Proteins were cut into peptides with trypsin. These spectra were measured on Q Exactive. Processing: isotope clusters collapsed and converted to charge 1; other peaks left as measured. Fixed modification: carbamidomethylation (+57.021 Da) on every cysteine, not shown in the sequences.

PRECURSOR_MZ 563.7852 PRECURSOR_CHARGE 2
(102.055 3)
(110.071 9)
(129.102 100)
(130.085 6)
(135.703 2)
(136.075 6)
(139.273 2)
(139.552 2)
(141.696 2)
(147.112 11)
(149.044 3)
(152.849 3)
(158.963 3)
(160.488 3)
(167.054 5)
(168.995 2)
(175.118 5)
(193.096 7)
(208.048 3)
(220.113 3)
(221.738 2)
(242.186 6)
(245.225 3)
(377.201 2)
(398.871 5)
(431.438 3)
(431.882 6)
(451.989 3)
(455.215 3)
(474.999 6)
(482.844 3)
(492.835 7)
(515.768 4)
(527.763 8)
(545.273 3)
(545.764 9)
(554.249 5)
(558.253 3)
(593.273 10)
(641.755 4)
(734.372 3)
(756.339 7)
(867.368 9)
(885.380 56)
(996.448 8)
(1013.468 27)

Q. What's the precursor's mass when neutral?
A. 1125.556 Da, where the mass equals 2 times (m/z − 1.00728).

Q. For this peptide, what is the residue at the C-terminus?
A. Lysine [K].

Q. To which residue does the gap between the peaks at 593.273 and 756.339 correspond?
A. The gap comes to 163.066. The residue that fits is tyrosine (Y), residue mass 163.063.

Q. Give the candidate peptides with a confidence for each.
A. LKEYSETEK
Match confidence: 99%

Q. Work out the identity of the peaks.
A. 147.11 = y1, 377.20 = y3, 593.27 = y5, 756.34 = y6, 885.38 = y7, 1013.47 = y8, 242.19 = b2, 129.10 = y1-H2O, 130.09 = y1-NH3, 867.37 = y7-H2O, 996.45 = y8-NH3, 102.06 = immonium E, 136.08 = immonium Y

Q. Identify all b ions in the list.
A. b2.